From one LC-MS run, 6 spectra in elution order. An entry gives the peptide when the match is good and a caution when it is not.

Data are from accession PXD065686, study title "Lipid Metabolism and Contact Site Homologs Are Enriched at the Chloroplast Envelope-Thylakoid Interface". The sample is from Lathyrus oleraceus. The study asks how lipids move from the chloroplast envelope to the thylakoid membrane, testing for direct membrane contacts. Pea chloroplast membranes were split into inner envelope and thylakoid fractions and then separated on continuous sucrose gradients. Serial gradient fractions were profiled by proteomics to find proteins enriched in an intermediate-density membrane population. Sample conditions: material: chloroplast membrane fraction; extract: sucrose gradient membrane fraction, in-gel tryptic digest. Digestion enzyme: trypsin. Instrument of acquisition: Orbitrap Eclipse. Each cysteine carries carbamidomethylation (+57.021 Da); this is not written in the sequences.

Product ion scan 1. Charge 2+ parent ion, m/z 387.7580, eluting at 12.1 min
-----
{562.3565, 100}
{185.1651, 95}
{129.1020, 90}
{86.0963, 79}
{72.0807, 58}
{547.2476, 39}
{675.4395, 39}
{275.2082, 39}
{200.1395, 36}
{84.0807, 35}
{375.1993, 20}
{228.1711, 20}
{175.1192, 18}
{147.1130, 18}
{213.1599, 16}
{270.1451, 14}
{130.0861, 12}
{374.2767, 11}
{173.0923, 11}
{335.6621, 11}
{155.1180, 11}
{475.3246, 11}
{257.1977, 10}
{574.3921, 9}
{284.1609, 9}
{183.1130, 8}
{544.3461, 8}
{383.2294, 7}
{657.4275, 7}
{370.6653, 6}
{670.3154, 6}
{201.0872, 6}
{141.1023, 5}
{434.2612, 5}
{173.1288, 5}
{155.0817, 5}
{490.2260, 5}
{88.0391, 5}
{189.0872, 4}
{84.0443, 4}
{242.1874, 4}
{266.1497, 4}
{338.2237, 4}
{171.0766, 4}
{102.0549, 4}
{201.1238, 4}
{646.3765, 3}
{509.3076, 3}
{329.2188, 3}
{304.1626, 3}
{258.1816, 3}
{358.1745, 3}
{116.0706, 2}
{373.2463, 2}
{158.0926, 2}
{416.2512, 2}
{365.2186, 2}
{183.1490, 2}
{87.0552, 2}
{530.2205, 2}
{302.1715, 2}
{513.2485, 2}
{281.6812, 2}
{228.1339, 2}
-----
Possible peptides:
1. VLSTVKK: 0.95
Bond coverage: 6 of 6
Peak labels:
72.08: V immonium
84.08: K-NH3 immonium
86.10: L/I immonium
129.10: y1-H2O
130.09: y1-NH3
147.11: y1
171.08: int(ST-H2O)
173.13: int(LS-CO)
183.11: int(LS-H2O)
185.17: a2
189.09: int(ST)
201.12: int(LS)
213.16: b2
228.17: int(VK)
257.20: y2-H2O
258.18: y2-NH3
275.21: y2
281.68: y5++
284.16: int(LST-H2O)
302.17: int(LST)
329.22: y6-H2O++
338.22: y6++
374.28: y3
383.23: b4-H2O
416.25: int(STVK)
475.32: y4
544.35: y5-H2O
562.36: y5
657.43: y6-H2O
675.44: y6

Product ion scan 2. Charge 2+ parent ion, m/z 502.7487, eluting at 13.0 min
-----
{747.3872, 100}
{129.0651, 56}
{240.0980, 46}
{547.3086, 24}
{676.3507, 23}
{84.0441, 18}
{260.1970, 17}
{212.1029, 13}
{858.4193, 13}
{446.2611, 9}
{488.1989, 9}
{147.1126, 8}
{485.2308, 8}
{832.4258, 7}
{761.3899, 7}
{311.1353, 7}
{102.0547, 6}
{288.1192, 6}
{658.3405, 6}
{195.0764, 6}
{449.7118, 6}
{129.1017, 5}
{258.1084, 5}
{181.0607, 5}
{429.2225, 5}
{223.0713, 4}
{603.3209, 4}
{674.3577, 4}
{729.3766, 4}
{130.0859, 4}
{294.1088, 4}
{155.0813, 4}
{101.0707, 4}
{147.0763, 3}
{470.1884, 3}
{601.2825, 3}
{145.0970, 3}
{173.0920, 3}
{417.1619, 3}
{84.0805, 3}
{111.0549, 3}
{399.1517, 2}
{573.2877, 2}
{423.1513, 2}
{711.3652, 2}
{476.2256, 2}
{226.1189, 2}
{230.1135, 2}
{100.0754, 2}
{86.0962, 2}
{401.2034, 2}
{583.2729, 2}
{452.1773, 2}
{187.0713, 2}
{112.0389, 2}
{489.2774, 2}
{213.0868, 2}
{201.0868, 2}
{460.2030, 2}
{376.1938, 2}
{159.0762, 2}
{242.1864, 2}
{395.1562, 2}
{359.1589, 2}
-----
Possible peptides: no peptide assigned

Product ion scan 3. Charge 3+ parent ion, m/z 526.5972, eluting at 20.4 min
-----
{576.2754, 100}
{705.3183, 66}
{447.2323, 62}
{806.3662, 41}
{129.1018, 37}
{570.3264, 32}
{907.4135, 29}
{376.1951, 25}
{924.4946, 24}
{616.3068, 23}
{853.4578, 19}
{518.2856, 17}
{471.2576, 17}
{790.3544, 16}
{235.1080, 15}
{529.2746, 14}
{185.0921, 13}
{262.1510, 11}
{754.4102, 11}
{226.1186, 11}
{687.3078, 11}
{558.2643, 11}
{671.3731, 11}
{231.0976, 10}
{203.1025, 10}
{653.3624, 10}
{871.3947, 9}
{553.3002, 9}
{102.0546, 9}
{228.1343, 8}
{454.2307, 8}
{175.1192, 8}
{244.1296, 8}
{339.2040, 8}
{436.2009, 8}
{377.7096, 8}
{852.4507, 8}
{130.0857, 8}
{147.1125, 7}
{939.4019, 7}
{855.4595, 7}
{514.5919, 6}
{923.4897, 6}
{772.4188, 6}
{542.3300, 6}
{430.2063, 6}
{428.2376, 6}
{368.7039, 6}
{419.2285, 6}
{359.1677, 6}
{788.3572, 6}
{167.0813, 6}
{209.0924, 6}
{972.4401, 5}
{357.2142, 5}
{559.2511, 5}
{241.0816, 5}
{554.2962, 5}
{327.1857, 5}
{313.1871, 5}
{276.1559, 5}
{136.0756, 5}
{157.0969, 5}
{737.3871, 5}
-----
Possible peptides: unassigned

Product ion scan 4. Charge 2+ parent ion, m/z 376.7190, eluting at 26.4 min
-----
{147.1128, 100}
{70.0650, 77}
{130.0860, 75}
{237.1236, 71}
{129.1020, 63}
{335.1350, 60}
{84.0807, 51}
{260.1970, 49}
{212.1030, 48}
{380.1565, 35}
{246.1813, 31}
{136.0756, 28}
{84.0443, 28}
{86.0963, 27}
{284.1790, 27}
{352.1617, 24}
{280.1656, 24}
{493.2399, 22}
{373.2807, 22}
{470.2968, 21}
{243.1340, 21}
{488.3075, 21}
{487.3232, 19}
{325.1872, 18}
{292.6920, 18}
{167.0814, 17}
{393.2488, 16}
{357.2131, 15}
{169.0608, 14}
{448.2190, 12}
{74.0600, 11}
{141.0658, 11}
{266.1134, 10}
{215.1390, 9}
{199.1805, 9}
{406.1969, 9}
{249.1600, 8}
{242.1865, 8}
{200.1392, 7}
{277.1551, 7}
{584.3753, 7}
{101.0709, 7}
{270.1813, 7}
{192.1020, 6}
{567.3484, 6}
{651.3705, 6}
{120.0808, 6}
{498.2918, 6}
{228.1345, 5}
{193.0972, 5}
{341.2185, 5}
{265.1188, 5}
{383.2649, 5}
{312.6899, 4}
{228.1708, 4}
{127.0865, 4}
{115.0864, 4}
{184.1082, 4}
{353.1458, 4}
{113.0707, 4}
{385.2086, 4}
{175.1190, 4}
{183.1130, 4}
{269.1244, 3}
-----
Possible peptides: none found

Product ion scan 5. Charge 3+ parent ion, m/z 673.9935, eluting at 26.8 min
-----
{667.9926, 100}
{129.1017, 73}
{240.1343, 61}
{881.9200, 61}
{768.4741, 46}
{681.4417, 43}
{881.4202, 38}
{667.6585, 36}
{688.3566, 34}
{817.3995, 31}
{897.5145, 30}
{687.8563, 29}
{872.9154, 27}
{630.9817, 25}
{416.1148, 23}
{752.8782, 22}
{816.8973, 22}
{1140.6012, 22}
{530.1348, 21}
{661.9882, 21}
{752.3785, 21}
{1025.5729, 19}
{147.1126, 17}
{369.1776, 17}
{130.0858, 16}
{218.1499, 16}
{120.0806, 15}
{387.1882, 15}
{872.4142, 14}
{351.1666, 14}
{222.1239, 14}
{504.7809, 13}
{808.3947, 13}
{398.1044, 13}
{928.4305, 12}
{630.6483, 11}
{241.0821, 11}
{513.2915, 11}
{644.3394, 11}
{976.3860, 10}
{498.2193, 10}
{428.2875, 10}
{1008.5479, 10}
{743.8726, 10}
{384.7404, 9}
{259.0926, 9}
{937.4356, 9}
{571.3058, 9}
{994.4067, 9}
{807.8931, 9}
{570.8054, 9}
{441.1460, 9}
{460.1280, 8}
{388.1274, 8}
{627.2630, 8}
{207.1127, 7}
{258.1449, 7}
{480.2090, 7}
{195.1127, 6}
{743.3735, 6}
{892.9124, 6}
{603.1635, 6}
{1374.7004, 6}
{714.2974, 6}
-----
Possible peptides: no peptide assigned
Seems to contain ions of: EKEEESFDQESPRPIAK (3+, m/z 673.66): y1 147.11, y2 218.15, b2 258.14, b3 387.19, y4 428.29, y6 681.44, y7 768.47, y8 897.51, b8 994.41, y9 1025.57, y10 1140.60, y12 1374.70

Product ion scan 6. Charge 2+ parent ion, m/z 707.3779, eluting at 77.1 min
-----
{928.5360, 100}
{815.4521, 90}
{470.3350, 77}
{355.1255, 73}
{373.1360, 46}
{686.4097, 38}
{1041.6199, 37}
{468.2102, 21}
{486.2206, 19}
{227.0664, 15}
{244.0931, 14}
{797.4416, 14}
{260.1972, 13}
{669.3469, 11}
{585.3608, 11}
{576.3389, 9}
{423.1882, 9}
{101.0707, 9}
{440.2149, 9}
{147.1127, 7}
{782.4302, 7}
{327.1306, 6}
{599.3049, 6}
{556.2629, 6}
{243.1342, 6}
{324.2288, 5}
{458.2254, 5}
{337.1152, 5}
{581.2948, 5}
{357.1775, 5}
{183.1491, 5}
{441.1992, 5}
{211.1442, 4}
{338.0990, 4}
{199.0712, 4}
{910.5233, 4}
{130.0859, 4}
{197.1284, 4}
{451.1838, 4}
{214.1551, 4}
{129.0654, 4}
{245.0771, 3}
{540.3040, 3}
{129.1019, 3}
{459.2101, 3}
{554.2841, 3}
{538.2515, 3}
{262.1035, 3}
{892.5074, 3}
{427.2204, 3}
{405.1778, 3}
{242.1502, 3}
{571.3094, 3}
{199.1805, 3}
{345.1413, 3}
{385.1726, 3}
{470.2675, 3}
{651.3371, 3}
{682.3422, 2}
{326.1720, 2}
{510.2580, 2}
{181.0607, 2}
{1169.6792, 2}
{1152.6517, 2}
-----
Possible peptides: unknown